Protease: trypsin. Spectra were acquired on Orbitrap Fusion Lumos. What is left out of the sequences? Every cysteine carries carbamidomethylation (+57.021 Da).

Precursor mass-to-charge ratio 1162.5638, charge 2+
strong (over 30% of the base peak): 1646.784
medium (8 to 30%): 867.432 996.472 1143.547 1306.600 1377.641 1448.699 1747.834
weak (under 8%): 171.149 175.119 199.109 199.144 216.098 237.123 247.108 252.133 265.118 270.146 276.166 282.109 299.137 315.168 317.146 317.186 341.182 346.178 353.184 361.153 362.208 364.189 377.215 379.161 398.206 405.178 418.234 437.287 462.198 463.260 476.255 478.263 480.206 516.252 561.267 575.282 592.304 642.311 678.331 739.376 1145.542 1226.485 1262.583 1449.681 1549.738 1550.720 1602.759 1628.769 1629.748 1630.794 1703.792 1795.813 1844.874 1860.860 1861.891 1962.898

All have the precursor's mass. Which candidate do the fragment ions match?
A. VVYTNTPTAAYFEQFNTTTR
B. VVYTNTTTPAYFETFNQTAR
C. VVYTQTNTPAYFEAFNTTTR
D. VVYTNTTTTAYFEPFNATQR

VVYTNTPTAAYFEQFNTTTR, choice A. In terms of matched b and y ions, the counts are 20 for A, 8 for B, 11 for C and 8 for D.

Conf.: 99%
Ion assignments:
1646.784 y14
1306.600 y10
1143.547 y9
1377.641 y11
867.432 y7
996.472 y8
1747.834 y15
1448.699 y12
199.144 b2
216.098 int(TN)
171.149 a2
1629.748 y14-NH3
1549.738 y13
1844.874 y16-NH3
739.376 y6
1861.891 y16
592.304 y5
1628.769 y14-H2O
265.118 int(YT)
478.263 y4
299.137 int(TNT-H2O)
362.208 b3
1962.898 y17
480.206 int(YTNT)
317.146 int(TNT)
175.119 y1
237.123 int(YT-CO)
247.108 int(YT-H2O)
276.166 y2
379.161 int(YTN)
405.178 int(FEQ)
341.182 int(PTAA)
361.153 int(YTN-H2O)
377.215 y3
463.260 b4
252.133 int(PTA-H2O)
575.282 y5-NH3
270.146 int(PTA)
346.178 int(VYT-H2O)
364.189 int(VYT)
199.109 int(TP)